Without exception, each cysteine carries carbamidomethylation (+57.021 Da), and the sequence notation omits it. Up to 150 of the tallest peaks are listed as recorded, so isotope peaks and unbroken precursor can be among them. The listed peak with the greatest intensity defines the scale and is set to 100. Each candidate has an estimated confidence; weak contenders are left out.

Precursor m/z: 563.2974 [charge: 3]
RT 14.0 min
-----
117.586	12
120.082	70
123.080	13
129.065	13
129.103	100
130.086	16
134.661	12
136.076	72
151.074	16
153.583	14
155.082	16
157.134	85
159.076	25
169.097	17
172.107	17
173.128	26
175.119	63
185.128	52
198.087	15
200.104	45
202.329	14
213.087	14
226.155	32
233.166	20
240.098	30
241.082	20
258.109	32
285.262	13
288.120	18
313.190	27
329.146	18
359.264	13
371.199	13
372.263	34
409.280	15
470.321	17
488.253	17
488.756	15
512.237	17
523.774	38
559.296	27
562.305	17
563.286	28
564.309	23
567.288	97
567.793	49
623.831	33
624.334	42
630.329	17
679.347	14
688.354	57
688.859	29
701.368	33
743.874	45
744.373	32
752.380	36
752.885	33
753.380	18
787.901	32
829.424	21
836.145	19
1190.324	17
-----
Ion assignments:
y1: 175.119
y9++: 488.253
y10++: 523.774
y11++: 567.288
y12++: 623.831
y13++: 688.354
y14++: 752.380
y15++: 787.901
b2: 185.128
b3: 313.190
y5-NH3: 559.296
y6-NH3: 630.329
y7-NH3: 701.368
y8-NH3: 829.424
y13-H2O++: 679.347
y14-NH3++: 743.874
b6-H2O: 624.334
a2: 157.134
internal AG: 129.065
internal SA: 159.076
internal AQ-CO: 172.107
internal AQ: 200.104
internal QE-H2O: 240.098
internal QE: 258.109
internal SAE: 288.120
internal AQE: 329.146
y9++ 13C: 488.756
y11++ 13C: 567.793
y13++ 13C: 688.859
y14-NH3++ 13C: 744.373
y14++ 13C: 752.885
y14++ 13C2: 753.380
Top candidate: LAQELSAEQAAGSRTR
Confidence in the match: 99%
Elemental formula: C68H118N24O26; Precursor error: +3.2 ppm; Cleavages seen: 8 of 15; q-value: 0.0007; Protein match: OmpA-like domain-containing protein (NITMOv2_2507, A0A0K2GD97); Residues: 64-79; Residues the ladder does not order: E8-T15

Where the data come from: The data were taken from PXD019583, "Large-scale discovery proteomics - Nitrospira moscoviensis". The sample analysed here came from Nitrospira moscoviensis. Conditions of this sample: strain: M-1; genome: NZ_CP011801.1; material: cells; medium: NOB mineral salts medium with nitrite; setting: membrane bioreactor, steady state; extract: membrane protein fraction (DDM solubilised). Digestion: trypsin. The mass spectrometer was Q Exactive.